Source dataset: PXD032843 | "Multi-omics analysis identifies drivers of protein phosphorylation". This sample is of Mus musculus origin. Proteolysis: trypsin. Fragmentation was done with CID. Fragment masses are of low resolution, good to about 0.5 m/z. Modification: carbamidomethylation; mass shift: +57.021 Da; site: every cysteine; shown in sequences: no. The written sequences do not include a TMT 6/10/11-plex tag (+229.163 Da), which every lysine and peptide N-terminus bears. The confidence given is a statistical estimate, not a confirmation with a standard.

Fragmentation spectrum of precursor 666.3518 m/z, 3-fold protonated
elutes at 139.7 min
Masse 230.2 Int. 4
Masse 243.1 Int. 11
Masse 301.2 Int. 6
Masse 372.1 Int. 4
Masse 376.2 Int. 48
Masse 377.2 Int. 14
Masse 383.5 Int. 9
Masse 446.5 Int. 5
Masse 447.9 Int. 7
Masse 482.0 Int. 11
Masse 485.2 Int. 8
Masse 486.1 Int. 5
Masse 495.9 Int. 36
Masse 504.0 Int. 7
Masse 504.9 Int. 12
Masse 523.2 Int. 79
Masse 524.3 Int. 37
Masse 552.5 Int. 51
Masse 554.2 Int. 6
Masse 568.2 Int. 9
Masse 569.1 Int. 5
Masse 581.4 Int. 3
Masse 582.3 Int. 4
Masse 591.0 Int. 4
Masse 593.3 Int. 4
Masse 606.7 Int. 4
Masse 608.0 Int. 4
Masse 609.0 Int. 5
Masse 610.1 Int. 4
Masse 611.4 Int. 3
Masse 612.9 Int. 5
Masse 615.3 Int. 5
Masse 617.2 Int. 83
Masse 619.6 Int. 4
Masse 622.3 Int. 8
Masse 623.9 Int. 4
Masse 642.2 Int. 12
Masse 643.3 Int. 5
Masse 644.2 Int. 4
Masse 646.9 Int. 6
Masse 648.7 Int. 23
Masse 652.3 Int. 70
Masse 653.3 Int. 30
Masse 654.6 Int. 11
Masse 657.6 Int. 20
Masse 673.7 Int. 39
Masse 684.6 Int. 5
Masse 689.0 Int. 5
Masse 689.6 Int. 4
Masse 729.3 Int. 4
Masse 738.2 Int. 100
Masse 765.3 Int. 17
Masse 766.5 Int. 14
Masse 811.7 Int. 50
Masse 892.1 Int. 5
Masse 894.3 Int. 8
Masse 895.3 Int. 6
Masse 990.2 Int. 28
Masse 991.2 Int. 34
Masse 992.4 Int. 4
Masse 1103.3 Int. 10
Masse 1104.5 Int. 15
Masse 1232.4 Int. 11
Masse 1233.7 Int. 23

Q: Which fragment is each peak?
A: 376.2 [y1 +K]; 523.2 [y2 +F]; 652.3 [y3 +E]; 765.3 [y4 +I]; 894.3 [y5 +E]; 554.2 [y7^2+ +VL]; 611.4 [y8^2+ +D]; 301.2 [b1 +A]; 990.2 [b7]; 495.9 [b7^2+]; 552.5 [b8^2+ +L]; 1232.4 [b9 +E]; 617.2 [b9^2+]; 673.7 [b10^2+ +I]; 738.2 [b11^2+ +E]; 811.7 [b12^2+ +F]; 568.2 [b9-H3PO4^2+]; 689.0 [b11-H3PO4^2+]; 377.2 [y1 M+1]; 524.3 [y2 M+1]; 653.3 [y3 M+1]; 895.3 [y5 M+1]

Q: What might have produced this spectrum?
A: APNS(ph)PDVLEIEFK (very strong)

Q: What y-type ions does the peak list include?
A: y1, y2, y3, y4, y5, y7 and y8.